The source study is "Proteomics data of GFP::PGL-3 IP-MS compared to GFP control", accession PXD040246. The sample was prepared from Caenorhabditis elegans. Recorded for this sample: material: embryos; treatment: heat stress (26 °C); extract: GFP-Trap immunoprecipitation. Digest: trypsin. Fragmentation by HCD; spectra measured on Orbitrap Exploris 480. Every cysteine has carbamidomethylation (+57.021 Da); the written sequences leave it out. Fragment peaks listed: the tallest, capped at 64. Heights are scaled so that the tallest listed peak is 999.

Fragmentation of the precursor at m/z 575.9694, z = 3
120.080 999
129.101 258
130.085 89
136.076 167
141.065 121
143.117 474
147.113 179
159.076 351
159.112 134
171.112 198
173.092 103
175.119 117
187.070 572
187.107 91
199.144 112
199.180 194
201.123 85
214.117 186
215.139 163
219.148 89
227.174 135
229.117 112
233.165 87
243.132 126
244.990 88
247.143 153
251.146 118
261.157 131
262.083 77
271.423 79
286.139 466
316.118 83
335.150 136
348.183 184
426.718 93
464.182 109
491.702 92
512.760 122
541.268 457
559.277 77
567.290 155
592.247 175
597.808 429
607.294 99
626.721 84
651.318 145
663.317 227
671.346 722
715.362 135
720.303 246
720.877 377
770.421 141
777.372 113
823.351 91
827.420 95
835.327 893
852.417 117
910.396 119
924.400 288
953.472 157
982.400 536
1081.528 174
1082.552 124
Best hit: GEVVFIGATHDAERPK
Estimated probability: 0.99
Lower-ranked matches: nothing close
Calculated mass: 1724.8846 Da | Error: +1.0 ppm | Intensity explained: 56% | Backbone bonds with an ion: 10 of 15 | From protein: Probable mannose-6-phosphate isomerase (ZK632.4, P34650) | Taxon: Caenorhabditis elegans | Order taken from the database: G1-E2, D11-P15
Fragment annotation: 120.080 -> F immonium, 129.101 -> y1-H2O, 130.085 -> y1-NH3, 143.117 -> int IG-CO, 147.113 -> y1, 159.076 -> a2, 171.112 -> int IG, 173.092 -> int AT, 187.070 -> b2, 199.144 -> int VV, 201.123 -> int EV-CO, 219.148 -> int VF-CO, 229.117 -> int EV, 233.165 -> int FI-CO, 247.143 -> int VF, 261.157 -> int FI, 286.139 -> b3, 426.718 -> y7++, 512.760 -> y9++, 541.268 -> y10++, 597.808 -> y11++, 671.346 -> y12++, 715.362 -> y6, 720.877 -> y13++, 770.421 -> y14++, 852.417 -> y7, 953.472 -> y8, 1081.528 -> y10